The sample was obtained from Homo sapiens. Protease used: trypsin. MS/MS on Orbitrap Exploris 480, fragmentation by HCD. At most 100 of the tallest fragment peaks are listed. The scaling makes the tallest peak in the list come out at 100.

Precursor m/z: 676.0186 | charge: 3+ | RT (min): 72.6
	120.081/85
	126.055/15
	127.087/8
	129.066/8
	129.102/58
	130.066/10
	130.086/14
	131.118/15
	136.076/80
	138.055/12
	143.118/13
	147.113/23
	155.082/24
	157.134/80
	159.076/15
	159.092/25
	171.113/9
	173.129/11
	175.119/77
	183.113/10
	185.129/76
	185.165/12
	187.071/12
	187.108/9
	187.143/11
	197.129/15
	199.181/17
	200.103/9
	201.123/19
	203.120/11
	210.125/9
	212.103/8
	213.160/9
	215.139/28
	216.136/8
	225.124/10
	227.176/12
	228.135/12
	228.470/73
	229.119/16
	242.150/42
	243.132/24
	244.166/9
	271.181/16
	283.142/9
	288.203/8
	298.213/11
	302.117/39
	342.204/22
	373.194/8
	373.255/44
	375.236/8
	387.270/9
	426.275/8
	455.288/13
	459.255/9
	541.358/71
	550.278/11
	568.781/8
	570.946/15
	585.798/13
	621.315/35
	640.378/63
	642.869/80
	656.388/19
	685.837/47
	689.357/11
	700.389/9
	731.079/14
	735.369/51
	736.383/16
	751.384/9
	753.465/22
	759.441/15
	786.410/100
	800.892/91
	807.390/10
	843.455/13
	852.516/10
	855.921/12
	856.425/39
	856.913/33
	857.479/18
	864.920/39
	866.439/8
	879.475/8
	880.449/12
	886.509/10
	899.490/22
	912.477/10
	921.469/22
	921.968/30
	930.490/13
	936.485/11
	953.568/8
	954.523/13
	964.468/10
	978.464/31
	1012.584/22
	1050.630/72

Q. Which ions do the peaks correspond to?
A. a2 157.134, y1 175.119, b2 185.129, int(AAG) 200.103, y4++ 271.181, b3 298.213, b4 426.275, y4 541.358, y10++ 550.278, y11++ 585.798, y12++ 621.315, b6 656.388, y13++ 685.837, y14++ 735.369, y15++ 800.892, y16-H2O++ 855.921, y16++ 864.920, y17++ 921.469, y17++ iso1 921.968

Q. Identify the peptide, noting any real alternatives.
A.
1. ALLQMVEAAGAAEDDPLRR (high, 99%)